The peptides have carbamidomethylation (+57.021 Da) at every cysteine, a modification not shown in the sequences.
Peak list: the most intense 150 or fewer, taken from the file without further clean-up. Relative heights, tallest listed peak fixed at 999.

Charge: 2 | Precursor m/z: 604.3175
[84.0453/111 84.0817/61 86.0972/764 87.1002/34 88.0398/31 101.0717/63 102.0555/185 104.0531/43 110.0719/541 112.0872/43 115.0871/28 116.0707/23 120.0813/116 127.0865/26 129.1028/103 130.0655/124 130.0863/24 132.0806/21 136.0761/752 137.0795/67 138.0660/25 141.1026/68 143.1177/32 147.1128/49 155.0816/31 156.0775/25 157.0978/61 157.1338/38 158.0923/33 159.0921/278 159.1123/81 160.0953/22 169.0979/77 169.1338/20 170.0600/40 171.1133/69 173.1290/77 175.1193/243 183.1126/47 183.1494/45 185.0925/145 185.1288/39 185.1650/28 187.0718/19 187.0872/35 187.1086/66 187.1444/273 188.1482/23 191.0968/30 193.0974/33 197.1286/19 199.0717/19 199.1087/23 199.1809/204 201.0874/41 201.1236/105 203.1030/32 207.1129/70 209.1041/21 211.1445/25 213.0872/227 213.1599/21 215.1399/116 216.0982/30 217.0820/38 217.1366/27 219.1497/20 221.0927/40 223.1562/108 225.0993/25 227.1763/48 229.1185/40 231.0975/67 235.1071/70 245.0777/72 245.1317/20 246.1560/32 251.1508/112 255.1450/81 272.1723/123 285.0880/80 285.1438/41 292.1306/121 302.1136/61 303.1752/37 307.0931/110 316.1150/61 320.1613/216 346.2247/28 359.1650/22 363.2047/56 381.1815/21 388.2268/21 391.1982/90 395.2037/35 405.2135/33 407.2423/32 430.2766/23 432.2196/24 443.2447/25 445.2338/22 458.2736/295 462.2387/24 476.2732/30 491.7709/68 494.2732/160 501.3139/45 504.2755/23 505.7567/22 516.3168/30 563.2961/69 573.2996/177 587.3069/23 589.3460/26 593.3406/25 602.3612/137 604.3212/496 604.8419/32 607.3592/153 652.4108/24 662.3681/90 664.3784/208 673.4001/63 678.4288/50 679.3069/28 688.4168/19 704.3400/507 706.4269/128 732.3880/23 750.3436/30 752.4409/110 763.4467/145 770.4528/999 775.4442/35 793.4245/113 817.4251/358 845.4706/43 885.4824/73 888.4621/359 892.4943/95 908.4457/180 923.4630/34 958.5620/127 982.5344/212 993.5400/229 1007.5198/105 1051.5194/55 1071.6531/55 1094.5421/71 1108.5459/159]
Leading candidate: LSVDGELVGYR (confidence 99%)
Precursor mass error: -3.3 ppm; Share of listed intensity explained: 27%; Backbone bonds with an ion: 8 of 10; Source protein: Glutamine transport ATP-binding protein GlnQ (glnQ5, A0ABY3YZP6); Residues: 65-75; Organism: Streptomyces rimosus
Fragment annotation: 84.0453 -> imm(E-H2O) | 86.0972 -> imm(L/I) | 87.1002 -> imm(L/I)+i | 88.0398 -> imm(D) | 102.0555 -> imm(E) | 112.0872 -> imm(R-NH3) | 136.0761 -> imm(Y) | 137.0795 -> imm(Y)+i | 158.0923 -> y1-NH3 | 173.1290 -> a2 | 175.1193 -> y1 | 183.1126 -> b2-H2O | 201.1236 -> b2 | 320.1613 -> int VGY | 395.2037 -> y3 | 494.2732 -> y4 | 604.3212 -> parent^2 | 607.3592 -> y5 | 793.4245 -> y7 | 908.4457 -> y8 | 1007.5198 -> y9 | 1094.5421 -> y10

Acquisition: Sample origin: Streptomyces rimosus subsp. rimosus. Conditions of this sample: material: cells. The sample was digested using trypsin. Instrument: Q Exactive HF. Where isotope peaks gave a fragment's charge, it was converted to its singly charged m/z.